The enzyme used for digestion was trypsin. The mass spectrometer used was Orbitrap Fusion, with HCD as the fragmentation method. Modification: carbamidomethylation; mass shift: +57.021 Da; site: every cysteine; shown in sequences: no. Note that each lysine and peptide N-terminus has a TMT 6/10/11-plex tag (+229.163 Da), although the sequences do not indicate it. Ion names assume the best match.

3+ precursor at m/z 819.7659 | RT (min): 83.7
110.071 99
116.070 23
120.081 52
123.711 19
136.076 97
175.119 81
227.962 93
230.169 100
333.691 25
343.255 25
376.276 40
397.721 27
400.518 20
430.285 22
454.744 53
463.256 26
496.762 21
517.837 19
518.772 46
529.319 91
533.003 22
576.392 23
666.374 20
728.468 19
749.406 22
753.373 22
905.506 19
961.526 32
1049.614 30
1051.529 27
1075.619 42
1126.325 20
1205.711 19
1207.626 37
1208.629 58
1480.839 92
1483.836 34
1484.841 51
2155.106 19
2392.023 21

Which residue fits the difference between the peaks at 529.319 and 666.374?
It works out to 137.055, which fits histidine (H) (residue mass 137.059).

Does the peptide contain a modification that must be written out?
No modification to report.

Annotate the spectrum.
mz,ion
175.12,y1+ +R
753.37,y6+
1051.53,y9+ +NAL
1207.63,y11+ +GV
343.26,b1+ +L
529.32,b3+ +AD
666.37,b4+ +H
333.69,b4++
397.72,b5++ +Q
454.74,b6++ +N
518.77,b7++ +Q
110.07,imm(H)
120.08,imm(F)
230.17,whole tag

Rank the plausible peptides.
- LADHQNQTIGVNALMNVFSR, near certain, 99%

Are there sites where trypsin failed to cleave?
Missed cleavages: none.

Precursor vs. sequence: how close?
The m/z calculates to 819.7672, so the error is -1.6 ppm.